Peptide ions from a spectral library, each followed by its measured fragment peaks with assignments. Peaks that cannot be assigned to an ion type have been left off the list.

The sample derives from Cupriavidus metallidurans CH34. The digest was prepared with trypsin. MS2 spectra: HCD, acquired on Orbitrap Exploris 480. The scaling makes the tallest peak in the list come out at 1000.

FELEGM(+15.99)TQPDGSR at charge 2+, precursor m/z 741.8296
175.119 / 183 y1,
215.139 / 98 internal-EL-CO,
243.134 / 189 internal-EL,
249.124 / 625 a2,
277.118 / 1000 b2,
319.171 / 674 y3,
390.202 / 140 b3,
514.226 / 106 y5-NH3,
531.252 / 873 y5,
659.307 / 174 y6,
760.358 / 279 y7,
964.413 / 425 y9,
1029.460 / 328 y10-CH4SO,
1093.459 / 230 y10,
1142.546 / 269 y11-CH4SO
Match probability: 99%

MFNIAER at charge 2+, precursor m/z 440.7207
102.055 / 32 imm E,
104.053 / 983 imm M,
120.081 / 319 imm F,
158.092 / 123 y1-NH3,
175.119 / 750 y1,
251.121 / 933 a2,
279.115 / 131 b2,
287.135 / 61 y2-NH3,
296.159 / 63 internal-IAE-H2O,
304.162 / 34 y2,
314.170 / 109 internal-IAE,
358.173 / 102 y3-NH3,
375.198 / 313 y3,
393.158 / 84 b3,
488.283 / 213 y4,
585.296 / 158 y5-NH3,
602.324 / 1000 y5,
732.366 / 68 y6-NH3,
749.395 / 557 y6
Match probability: 99%

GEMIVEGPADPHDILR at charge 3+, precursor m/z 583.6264
155.081 / 104 internal-GP,
159.076 / 163 a2,
169.098 / 40 internal-PA,
175.119 / 155 y1,
185.165 / 108 internal-IV-CO,
187.071 / 418 b2,
201.123 / 96 internal-VE-CO,
213.160 / 65 internal-IV,
217.137 / 245 internal-MI-CO,
226.119 / 99 internal-GPA,
229.117 / 65 internal-VE,
235.119 / 61 internal-PH,
245.131 / 71 internal-MI,
253.093 / 39 internal-HD,
284.124 / 199 internal-EGP,
286.140 / 78 internal-VEG,
288.203 / 38 y2,
318.112 / 317 b3,
327.191 / 152 y5^2+,
341.145 / 150 internal-GPAD,
350.147 / 35 internal-DPH,
375.717 / 325 y6^2+,
401.287 / 106 y3,
403.200 / 35 a4,
431.201 / 40 b4,
433.229 / 49 y7^2+,
468.748 / 33 y8^2+,
516.314 / 136 y4,
517.272 / 158 y9^2+,
545.786 / 243 y10^2+,
601.297 / 95 y11-H2O^2+,
610.306 / 39 y11^2+,
653.374 / 95 y5,
733.398 / 37 y6-NH3,
750.425 / 1000 y6,
865.456 / 136 y7,
936.491 / 88 y8,
1033.538 / 44 y9,
1090.570 / 100 y10
Match probability: 99%